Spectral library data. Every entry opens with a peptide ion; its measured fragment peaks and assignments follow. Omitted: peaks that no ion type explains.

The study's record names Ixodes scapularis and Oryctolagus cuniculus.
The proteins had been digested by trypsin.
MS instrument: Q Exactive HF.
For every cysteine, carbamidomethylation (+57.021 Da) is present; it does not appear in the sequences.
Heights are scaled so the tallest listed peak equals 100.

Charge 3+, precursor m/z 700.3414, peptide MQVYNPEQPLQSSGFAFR
<pre>
175.120 = 14 = y1
183.150 = 45 = internal PL-CO
199.109 = 15 = internal PE-CO
211.145 = 21 = internal PL
226.121 = 10 = internal QP
227.104 = 32 = internal PE
235.146 = 11 = internal VY-CO
260.108 = 52 = b2
263.141 = 17 = internal VY
278.116 = 11 = internal YN
339.205 = 27 = internal QPL
355.163 = 52 = internal PEQ
359.177 = 34 = b3
393.227 = 14 = y3
540.296 = 10 = y4
555.296 = 18 = y10^2
597.319 = 30 = y5
610.320 = 13 = y11-H2O^2
619.255 = 17 = b5-NH3
636.285 = 49 = b5
684.351 = 34 = y6
771.384 = 100 = y7
862.381 = 11 = b7
881.434 = 16 = y8-H2O
882.419 = 25 = y8-NH3
899.443 = 93 = y8
973.413 = 13 = b8-NH3
990.447 = 25 = b8
1012.529 = 21 = y9
1109.583 = 97 = y10
1415.671 = 20 = b12
</pre>
Estimated probability: 99%

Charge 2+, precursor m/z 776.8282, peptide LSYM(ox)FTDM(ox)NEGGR
<pre>
120.082 = 31 = F immonium
136.077 = 100 = Y immonium
173.130 = 14 = a2
175.120 = 27 = y1
201.124 = 17 = b2
232.142 = 10 = y2
289.164 = 50 = y3
346.178 = 37 = b3-H2O
364.191 = 12 = b3
380.131 = 8 = internal SYM(ox)-H2O
398.140 = 8 = internal SYM(ox)
418.209 = 18 = y4
458.178 = 9 = internal YM(ox)F
511.227 = 13 = b4
532.251 = 21 = y5
615.289 = 28 = y6-CH4SO
679.286 = 39 = y6
730.317 = 31 = y7-CH4SO
794.314 = 43 = y7
831.364 = 49 = y8-CH4SO
895.362 = 60 = y8
978.435 = 65 = y9-CH4SO
1024.423 = 8 = y9-H2O
1025.419 = 8 = y9-H2O iso1
1042.433 = 80 = y9
1125.466 = 14 = y10-CH4SO
1189.477 = 14 = y10
</pre>
Estimated probability: 99%

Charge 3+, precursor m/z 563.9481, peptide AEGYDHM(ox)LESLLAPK
<pre>
129.103 = 39 = y1-H2O
130.087 = 10 = y1-NH3
136.077 = 21 = Y immonium
147.114 = 18 = y1
173.093 = 100 = a2
201.088 = 48 = b2
226.157 = 21 = y2-H2O
244.167 = 87 = y2
315.204 = 25 = y3
428.289 = 11 = y4
628.413 = 19 = y6
713.377 = 4 = y13-CH4SO^2
745.383 = 12 = y13^2
757.448 = 4 = y7
870.537 = 15 = y8
</pre>
Estimated probability: 99%

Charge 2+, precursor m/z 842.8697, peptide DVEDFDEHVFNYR
<pre>
120.082 = 23 = F immonium
136.077 = 22 = Y immonium
175.120 = 24 = y1
187.109 = 94 = a2
201.125 = 11 = internal VE-CO
215.104 = 40 = b2
227.068 = 5 = internal ED-H2O
229.120 = 8 = internal VE
245.079 = 13 = internal ED
249.100 = 10 = internal EH-H2O
267.111 = 9 = internal EH
338.185 = 25 = y2
344.148 = 10 = b3
378.133 = 5 = internal DFD
418.218 = 12 = y6^2
452.228 = 28 = y3
459.180 = 13 = b4
507.176 = 12 = internal EDFD
599.298 = 100 = y4
613.789 = 21 = y9^2
671.306 = 18 = y10^2
698.368 = 73 = y5
726.818 = 16 = y11-H2O^2
735.828 = 12 = y11^2
835.428 = 58 = y6
946.460 = 9 = y7-H2O
964.472 = 44 = y7
987.376 = 20 = b8
1079.499 = 41 = y8
1086.452 = 12 = b9
1226.573 = 21 = y9
1341.607 = 26 = y10
1470.652 = 11 = y11
</pre>
Estimated probability: 99%

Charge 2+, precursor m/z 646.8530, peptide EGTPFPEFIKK
<pre>
102.056 = 12 = a1
120.082 = 35 = F immonium
129.103 = 85 = y1-H2O
130.087 = 22 = y1-NH3
147.114 = 35 = y1
159.078 = 6 = a2
169.062 = 20 = b2-H2O
187.073 = 17 = b2
270.110 = 25 = b3-H2O
275.210 = 13 = y2
367.163 = 8 = b4-H2O
374.173 = 24 = internal FPE
381.232 = 8 = y6^2
487.259 = 16 = internal PEFI
503.297 = 18 = y8^2
535.364 = 10 = y4
615.355 = 11 = internal PEFIK
637.847 = 8 = p-H2O^2
761.461 = 100 = y6
908.530 = 14 = y7
1005.584 = 26 = y8
</pre>
Estimated probability: 99%